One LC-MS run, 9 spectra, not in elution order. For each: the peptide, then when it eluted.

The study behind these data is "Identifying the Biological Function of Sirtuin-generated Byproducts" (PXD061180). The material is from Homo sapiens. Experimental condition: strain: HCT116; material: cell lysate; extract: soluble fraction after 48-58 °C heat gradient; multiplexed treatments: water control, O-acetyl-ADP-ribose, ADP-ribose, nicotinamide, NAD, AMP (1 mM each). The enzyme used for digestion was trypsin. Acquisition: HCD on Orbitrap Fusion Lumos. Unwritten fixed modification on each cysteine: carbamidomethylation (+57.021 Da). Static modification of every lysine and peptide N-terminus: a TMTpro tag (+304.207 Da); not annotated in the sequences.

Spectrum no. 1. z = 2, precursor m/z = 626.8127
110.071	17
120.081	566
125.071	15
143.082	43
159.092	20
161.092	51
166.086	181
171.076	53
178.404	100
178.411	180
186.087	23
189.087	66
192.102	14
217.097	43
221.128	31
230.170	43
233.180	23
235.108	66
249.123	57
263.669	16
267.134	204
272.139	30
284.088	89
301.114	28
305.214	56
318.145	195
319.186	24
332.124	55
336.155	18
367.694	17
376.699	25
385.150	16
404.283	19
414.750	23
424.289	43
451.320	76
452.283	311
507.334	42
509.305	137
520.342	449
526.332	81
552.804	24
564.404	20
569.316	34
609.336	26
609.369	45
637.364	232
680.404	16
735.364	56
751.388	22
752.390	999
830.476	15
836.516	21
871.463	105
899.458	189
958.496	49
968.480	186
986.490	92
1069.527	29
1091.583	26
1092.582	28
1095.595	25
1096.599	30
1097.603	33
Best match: FGQDFSTF (confidence 99%)
Labelled peaks: b4 at 752.390 | imm(F) at 120.081 | b1 at 452.283 | b3 at 637.364 | y2 at 267.134 | b5 at 899.458 | b6-H2O at 968.480 | y1 at 166.086 | b2 at 509.305 | a5 at 871.463 | b6 at 986.490 | internal FS at 235.108 | internal ST at 189.087 | y2-H2O at 249.123 | b4-NH3 at 735.364 | cleaved tag at 305.214 | internal ST-H2O at 171.076 | internal ST-CO at 161.092 | a6 at 958.496 | a3 at 609.369 | internal FS-H2O at 217.097 | a1 at 424.289 | b7-H2O at 1069.527 | internal GQD at 301.114 | internal GQ at 186.087 | y3-H2O at 336.155
Eluted at 67.8 min

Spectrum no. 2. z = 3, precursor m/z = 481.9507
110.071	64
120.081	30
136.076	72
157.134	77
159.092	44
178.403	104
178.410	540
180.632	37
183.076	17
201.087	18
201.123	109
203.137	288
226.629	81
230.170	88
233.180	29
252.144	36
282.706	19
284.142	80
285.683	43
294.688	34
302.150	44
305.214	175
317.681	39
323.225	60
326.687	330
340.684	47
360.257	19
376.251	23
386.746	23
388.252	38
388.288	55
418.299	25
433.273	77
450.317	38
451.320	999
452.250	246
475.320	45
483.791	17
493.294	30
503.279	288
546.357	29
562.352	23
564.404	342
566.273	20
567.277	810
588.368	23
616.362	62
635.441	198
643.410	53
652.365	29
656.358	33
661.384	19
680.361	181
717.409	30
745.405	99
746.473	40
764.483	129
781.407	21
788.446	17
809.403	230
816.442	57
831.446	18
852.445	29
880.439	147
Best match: M[Oxidation]DIEALK (confidence 99%)
Labelled peaks: y1 at 451.320 | b2 at 567.277 | y2 at 564.404 | b2-CH4SO at 503.279 | b1 at 452.250 | b4 at 809.403 | y3 at 635.441 | b3 at 680.361 | cleaved tag at 305.214 | b5 at 880.439 | y4 at 764.483 | b4-CH4SO at 745.405 | b3-CH4SO at 616.362 | b5-CH4SO at 816.442 | y4-H2O at 746.473 | a3 at 652.365 | a5 at 852.445 | a4 at 781.407 | y2^2+ at 282.706 | internal EA at 201.087 | internal EA-H2O at 183.076
Eluted at 30.8 min

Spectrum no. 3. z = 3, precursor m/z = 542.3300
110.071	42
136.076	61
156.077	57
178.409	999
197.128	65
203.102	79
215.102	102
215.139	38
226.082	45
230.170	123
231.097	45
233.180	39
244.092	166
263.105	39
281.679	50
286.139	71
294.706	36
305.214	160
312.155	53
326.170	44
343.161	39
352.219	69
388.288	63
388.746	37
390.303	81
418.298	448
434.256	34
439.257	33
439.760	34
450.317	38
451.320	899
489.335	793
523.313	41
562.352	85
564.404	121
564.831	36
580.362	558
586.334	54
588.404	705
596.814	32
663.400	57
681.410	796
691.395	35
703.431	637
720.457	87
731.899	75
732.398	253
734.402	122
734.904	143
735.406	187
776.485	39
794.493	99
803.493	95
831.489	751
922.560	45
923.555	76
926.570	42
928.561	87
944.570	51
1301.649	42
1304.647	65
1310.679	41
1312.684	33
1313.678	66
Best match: IAVDQLTEK (confidence 99%)
Labelled peaks: y1 at 451.320 | y3 at 681.410 | b2 at 489.335 | b5 at 831.489 | b3 at 588.404 | b4 at 703.431 | y2 at 580.362 | b1 at 418.298 | internal DQ at 244.092 | cleaved tag at 305.214 | internal VD at 215.102 | y4 at 794.493 | a5 at 803.493 | y2-H2O at 562.352 | a1 at 390.303 | internal TE-CO at 203.102 | internal AVD at 286.139 | internal LT-H2O at 197.128 | y3-H2O at 663.400 | b6 at 944.570 | y2-H2O^2+ at 281.679 | internal TE at 231.097 | y5 at 922.560 | b6-H2O at 926.570 | internal VDQ at 343.161 | y4-H2O at 776.485 | internal LT at 215.139 | y4-H2O^2+ at 388.746
Eluted at 45.8 min

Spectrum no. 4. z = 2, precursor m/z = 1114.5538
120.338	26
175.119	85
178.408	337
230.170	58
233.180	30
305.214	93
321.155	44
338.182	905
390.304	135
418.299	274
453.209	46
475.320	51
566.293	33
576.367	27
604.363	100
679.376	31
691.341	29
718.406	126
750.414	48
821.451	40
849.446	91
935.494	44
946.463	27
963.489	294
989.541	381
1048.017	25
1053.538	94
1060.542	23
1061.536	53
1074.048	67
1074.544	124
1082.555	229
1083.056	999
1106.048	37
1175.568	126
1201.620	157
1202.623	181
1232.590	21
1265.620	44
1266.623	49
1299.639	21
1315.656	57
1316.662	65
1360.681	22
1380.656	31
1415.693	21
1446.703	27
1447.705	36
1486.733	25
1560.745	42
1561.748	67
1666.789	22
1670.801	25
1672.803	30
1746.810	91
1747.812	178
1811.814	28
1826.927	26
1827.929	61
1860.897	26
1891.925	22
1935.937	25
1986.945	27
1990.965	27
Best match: IGENMNPDGM[Oxidation]VALLDYR (confidence 99%)
Labelled peaks: y2 at 338.182 | y9-CH4SO at 989.541 | b6 at 963.489 | b1 at 418.299 | prec-CH4SO^2+ at 1082.555 | y11-CH4SO 13C at 1202.623 | y16-CH4SO 13C at 1747.812 | y11-CH4SO at 1201.620 | a1 at 390.304 | b8 at 1175.568 | b4 at 718.406 | b3 at 604.363 | y9 at 1053.538 | cleaved tag at 305.214 | y16-CH4SO at 1746.810 | b5 at 849.446 | y1 at 175.119 | y14-CH4SO 13C at 1561.748 | y12-CH4SO 13C at 1316.662 | y12-CH4SO at 1315.656 | b2 at 475.320 | y11 13C at 1266.623 | y6 at 750.414 | y3 at 453.209 | y2-NH3 at 321.155 | a6 at 935.494 | y11 at 1265.620 | y14-CH4SO at 1560.745 | a5 at 821.451 | prec-NH3^2+ at 1106.048 | y13-CH4SO 13C at 1447.705 | y4 at 566.293 | y5 at 679.376 | a3 at 576.367 | b6-NH3 at 946.463 | y13-CH4SO at 1446.703 | b15-CH4SO at 1826.927 | b7 at 1060.542 | b9 at 1232.590
Eluted at 65.6 min

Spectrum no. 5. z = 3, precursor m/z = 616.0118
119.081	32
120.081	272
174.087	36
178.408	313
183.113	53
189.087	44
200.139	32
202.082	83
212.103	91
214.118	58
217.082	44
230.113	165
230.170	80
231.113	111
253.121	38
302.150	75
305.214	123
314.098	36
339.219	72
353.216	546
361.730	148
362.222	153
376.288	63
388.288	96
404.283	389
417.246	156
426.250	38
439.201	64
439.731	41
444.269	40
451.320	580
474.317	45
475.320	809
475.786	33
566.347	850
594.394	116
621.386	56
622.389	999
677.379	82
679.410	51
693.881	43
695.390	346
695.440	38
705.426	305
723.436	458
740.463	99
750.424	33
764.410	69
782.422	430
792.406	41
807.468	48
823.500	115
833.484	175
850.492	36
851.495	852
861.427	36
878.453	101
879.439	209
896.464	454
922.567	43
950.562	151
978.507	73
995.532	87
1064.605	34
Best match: VAFTQVNSEDK (confidence 99%)
Labelled peaks: b3 at 622.389 | b5 at 851.495 | y2 at 566.347 | b2 at 475.320 | y1 at 451.320 | b4 at 723.436 | y5 at 896.464 | y4 at 782.422 | b1 at 404.283 | y3 at 695.390 | b4-H2O at 705.426 | imm(F) at 120.081 | y5-NH3 at 879.439 | b5-H2O at 833.484 | internal TQ at 230.113 | b6 at 950.562 | cleaved tag at 305.214 | a3 at 594.394 | a5 at 823.500 | y5-H2O at 878.453 | internal TQ-H2O at 212.103 | y6 at 995.532 | internal NS at 202.082 | y3-H2O at 677.379 | y6-NH3 at 978.507 | y4-H2O at 764.410 | a1 at 376.288 | internal VN at 214.118 | internal SE-CO at 189.087 | internal SE at 217.082 | a6 at 922.567 | y5-H2O^2+ at 439.731 | a4 at 695.440 | internal NS-CO at 174.087 | b7 at 1064.605
Eluted at 32.1 min

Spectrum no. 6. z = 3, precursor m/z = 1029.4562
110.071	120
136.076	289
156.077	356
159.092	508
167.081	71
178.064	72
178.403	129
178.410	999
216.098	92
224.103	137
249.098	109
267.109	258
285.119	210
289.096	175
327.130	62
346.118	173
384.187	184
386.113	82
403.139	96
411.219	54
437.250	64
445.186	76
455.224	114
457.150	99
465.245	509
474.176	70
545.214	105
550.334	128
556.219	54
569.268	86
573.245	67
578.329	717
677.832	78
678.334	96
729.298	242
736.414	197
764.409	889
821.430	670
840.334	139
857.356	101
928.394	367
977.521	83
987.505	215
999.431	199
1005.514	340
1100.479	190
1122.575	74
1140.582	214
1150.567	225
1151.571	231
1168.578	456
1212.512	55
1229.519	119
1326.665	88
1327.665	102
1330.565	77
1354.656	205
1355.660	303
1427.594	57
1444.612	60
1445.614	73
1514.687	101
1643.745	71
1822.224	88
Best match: CIWGPSYWCQNTETAAQCNAVEH (confidence 99%)
Labelled peaks: b3 at 764.409 | b2 at 578.329 | b4 at 821.430 | b1 at 465.245 | imm(W) at 159.092 | b7 at 1168.578 | y8 at 928.394 | y1 at 156.077 | b6 at 1005.514 | b8 13C at 1355.660 | imm(Y) at 136.076 | y2-H2O at 267.109 | y6 at 729.298 | b7-H2O 13C at 1151.571 | b7-H2O at 1150.567 | b6-H2O at 987.505 | a7 at 1140.582 | y2 at 285.119 | b8 at 1354.656 | y9 at 999.431 | a3 at 736.414 | y10 at 1100.479 | y3 at 384.187 | internal CQ at 289.096 | internal CNA at 346.118 | y7-NH3 at 840.334 | a2 at 550.334 | imm(H) at 110.071 | y11 at 1229.519 | y4 at 455.224 | a8 13C at 1327.665 | y7 at 857.356 | b9 at 1514.687 | internal CQN at 403.139 | internal NT at 216.098 | a8 at 1326.665 | y5 at 569.268 | a6 at 977.521 | y12 at 1330.565 | internal CNAV at 445.186 | y13 13C at 1445.614 | internal AQCN at 474.176 | a1 at 437.250 | y13 at 1444.612 | y13-NH3 at 1427.594
Eluted at 59.6 min

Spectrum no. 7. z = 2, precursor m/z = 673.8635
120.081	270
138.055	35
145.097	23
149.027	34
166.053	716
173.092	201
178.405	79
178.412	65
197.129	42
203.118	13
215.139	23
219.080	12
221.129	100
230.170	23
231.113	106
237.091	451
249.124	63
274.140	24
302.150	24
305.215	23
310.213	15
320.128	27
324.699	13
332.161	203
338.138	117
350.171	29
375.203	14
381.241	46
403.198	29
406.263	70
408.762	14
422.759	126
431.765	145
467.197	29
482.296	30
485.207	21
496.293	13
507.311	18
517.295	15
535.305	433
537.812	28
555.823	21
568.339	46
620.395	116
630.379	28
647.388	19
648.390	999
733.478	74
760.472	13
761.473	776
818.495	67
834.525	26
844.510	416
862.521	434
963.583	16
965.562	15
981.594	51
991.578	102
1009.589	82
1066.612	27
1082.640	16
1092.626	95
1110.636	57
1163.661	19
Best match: TEIITFTAM[Oxidation] (confidence 99%)
Labelled peaks: b3 at 648.390 | b4 at 761.473 | y1 at 166.053 | y2 at 237.091 | b5 at 862.521 | b2 at 535.305 | b5-H2O at 844.510 | imm(F) at 120.081 | internal TFT-H2O at 332.161 | y2-CH4SO at 173.092 | y3 at 338.138 | a3 at 620.395 | internal TF-H2O at 231.113 | b6-H2O at 991.578 | internal TF-CO at 221.129 | b7-H2O at 1092.626 | b6 at 1009.589 | a4 at 733.478 | b1 at 406.263 | internal TF at 249.124 | b7 at 1110.636 | a6 at 981.594 | internal IT-H2O at 197.129 | internal TFT at 350.171 | y4-H2O at 467.197 | b3-H2O at 630.379 | y3-H2O at 320.128 | a5 at 834.525 | y3-CH4SO at 274.140 | internal IT at 215.139 | cleaved tag at 305.215 | y4 at 485.207 | b8-H2O at 1163.661 | a2 at 507.311 | a7 at 1082.640 | b2-H2O at 517.295 | y2-H2O at 219.080
Eluted at 61.1 min

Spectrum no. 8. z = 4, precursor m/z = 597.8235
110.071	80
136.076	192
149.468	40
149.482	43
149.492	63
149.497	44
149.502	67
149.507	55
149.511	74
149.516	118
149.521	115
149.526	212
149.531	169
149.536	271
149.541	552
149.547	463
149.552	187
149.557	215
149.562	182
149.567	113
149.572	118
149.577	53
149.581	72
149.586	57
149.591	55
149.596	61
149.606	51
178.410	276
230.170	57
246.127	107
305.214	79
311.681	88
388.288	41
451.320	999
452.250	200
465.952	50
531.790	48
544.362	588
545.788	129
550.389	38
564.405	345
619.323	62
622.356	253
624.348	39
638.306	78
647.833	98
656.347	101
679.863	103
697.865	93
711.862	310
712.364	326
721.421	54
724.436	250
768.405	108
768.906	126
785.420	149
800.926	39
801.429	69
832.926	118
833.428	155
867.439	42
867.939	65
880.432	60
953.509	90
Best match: M[Oxidation]LGYPAHFGQLECLK (confidence 99%)
Labelled peaks: y1 at 451.320 | y2 at 564.405 | b10^2+ 13C at 712.364 | b10^2+ at 711.862 | b3 at 622.356 | y3 at 724.436 | b1 at 452.250 | imm(Y) at 136.076 | b12^2+ 13C at 833.428 | b4 at 785.420 | b7^2+ at 545.788 | b11^2+ 13C at 768.906 | b12^2+ at 832.926 | b11^2+ at 768.405 | b9^2+ at 647.833 | b6 at 953.509 | imm(H) at 110.071 | cleaved tag at 305.214 | internal PAHFGQ at 638.306 | b8^2+ at 619.323 | b4-CH4SO at 721.421
Eluted at 60.6 min

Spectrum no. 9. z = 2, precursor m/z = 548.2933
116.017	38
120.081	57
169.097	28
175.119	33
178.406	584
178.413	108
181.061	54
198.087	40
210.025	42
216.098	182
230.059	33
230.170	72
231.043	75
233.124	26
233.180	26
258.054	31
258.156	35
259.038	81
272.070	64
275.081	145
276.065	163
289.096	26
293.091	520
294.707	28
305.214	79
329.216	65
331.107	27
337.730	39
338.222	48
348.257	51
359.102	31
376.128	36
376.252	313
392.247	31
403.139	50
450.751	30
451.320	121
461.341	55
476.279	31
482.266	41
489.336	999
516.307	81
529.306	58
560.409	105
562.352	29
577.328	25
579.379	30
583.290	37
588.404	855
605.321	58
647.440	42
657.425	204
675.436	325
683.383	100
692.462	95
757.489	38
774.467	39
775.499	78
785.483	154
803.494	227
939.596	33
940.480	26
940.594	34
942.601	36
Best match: ALVSQCN (confidence 95%)
Labelled peaks: b2 at 489.336 | b3 at 588.404 | y2 at 293.091 | b4 at 675.436 | b1 at 376.252 | b5 at 803.494 | b4-H2O at 657.425 | internal SQ at 216.098 | y2-NH3 at 276.065 | b5-H2O at 785.483 | y2-H2O at 275.081 | a3 at 560.409 | cleaved tag at 305.214 | a5 at 775.499 | a2 at 461.341 | a1 at 348.257 | y3-H2O at 403.139 | a4 at 647.440 | internal SQ-H2O at 198.087 | internal SQC at 376.128 | internal QC at 289.096
Eluted at 14.7 min